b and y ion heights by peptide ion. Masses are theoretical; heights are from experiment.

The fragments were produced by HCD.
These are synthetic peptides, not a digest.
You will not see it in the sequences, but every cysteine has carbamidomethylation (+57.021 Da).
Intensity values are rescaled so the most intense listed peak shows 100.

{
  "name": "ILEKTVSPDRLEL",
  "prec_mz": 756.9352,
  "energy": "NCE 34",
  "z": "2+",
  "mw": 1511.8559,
  "peakList": {"132.102": [1, "y1"],"227.175": [46, "b2"],"356.218": [12, "b3"],"484.313": [5, "b4"],"530.330": [23, "y4"],"570.325": [7, "b10^2"],"579.330": [19, "y10^2"],"585.361": [14, "b5"],"643.851": [8, "y11^2"],"645.357": [2, "y5"],"684.429": [4, "b6"],"691.388": [6, "b12^2"],"700.393": [10, "y12^2"],"742.409": [45, "y6"],"771.461": [2, "b7"],"829.441": [77, "y7"],"928.510": [61, "y8"],"1029.557": [100, "y9"],"1139.642": [2, "b10"],"1157.652": [25, "y10"],"1286.695": [28, "y11"],"1399.779": [3, "y12"]}
}

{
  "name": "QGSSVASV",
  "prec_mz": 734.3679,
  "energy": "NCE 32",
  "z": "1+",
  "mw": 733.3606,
  "peakList": {"186.087": [100, "b2"],"205.118": [46, "y2"],"273.119": [100, "b3"],"276.155": [29, "y3"],"360.151": [93, "b4"],"459.220": [71, "b5"],"530.257": [50, "b6"],"617.289": [36, "b7"]}
}

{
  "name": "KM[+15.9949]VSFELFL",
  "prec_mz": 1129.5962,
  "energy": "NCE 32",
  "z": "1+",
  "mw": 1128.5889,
  "peakList": {"276.138": [34, "b2"],"279.170": [7, "y2"],"375.206": [45, "b3"],"462.238": [21, "b4"],"609.307": [34, "b5"],"738.349": [78, "b6"],"851.433": [100, "b7"],"998.502": [60, "b8"]}
}

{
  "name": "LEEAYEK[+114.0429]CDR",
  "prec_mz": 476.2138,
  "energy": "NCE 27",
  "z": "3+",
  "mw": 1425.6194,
  "peakList": {"175.119": [28, "y1"],"243.134": [95, "b2"],"290.146": [21, "y2"],"346.661": [17, "y4^2"],"372.177": [21, "b3"],"411.182": [18, "y5^2"],"443.214": [15, "b4"],"450.177": [100, "y3"],"492.714": [78, "y6^2"],"528.232": [54, "y7^2"],"592.754": [49, "y8^2"],"606.277": [10, "b5"],"657.275": [49, "y9^2"],"692.314": [85, "y4"],"735.320": [6, "b6"],"821.357": [71, "y5"],"984.420": [44, "y6"],"1055.458": [19, "y7"]}
}

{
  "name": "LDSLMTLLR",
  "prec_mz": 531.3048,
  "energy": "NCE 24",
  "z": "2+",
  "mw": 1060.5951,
  "peakList": {"175.119": [7, "y1"],"229.118": [56, "b2"],"288.203": [8, "y2"],"316.150": [26, "b3"],"317.191": [2, "y5^2"],"401.287": [10, "y3"],"417.249": [4, "y7^2"],"429.234": [9, "b4"],"502.335": [51, "y4"],"560.275": [5, "b5"],"633.375": [100, "y5"],"661.323": [1, "b6"],"746.459": [22, "y6"],"774.407": [2, "b7"],"833.491": [97, "y7"],"948.518": [37, "y8"]}
}

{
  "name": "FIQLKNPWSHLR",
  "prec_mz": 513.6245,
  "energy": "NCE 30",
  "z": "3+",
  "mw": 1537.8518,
  "peakList": {"175.119": [12, "y1"],"213.135": [2, "y3^2"],"261.160": [18, "b2"],"288.203": [4, "y2"],"389.218": [9, "b3"],"398.217": [12, "y6^2"],"425.262": [7, "y3"],"512.294": [17, "y4"],"519.286": [29, "y8^2"],"575.828": [12, "y9^2"],"639.857": [12, "y10^2"],"696.399": [5, "y11^2"],"698.373": [10, "y5"],"795.426": [100, "y6"],"1037.564": [9, "y8"],"1150.648": [3, "y9"]}
}